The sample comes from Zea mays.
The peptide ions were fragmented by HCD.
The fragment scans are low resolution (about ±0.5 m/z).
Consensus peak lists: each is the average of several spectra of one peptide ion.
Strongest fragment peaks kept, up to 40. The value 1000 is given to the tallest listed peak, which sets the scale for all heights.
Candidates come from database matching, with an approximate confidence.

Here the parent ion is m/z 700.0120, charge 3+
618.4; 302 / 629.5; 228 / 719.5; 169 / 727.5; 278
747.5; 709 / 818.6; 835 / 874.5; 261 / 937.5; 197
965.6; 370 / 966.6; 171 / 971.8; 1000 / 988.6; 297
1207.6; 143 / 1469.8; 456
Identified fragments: 629.5: y5, 971.8: y17^2+, 618.4: b6, 747.5: b7 +E, 818.6: b8 +A, 965.6: b9 +F, 1207.6: b11 +QN, 1469.8: b13 +FD, 874.5: y7-17, 988.6: y8-17, 719.5: a7, 937.5: a9, 966.6: b9 13C
Call: RFGTGVEAFQNFDSNRPR
Certainty: 90%
Close rivals: n/a
Molecular formula: C91H136N30O28
Calculated monoisotopic mass: 2097.0140 Da
Backbone bonds with an ion: 7 of 17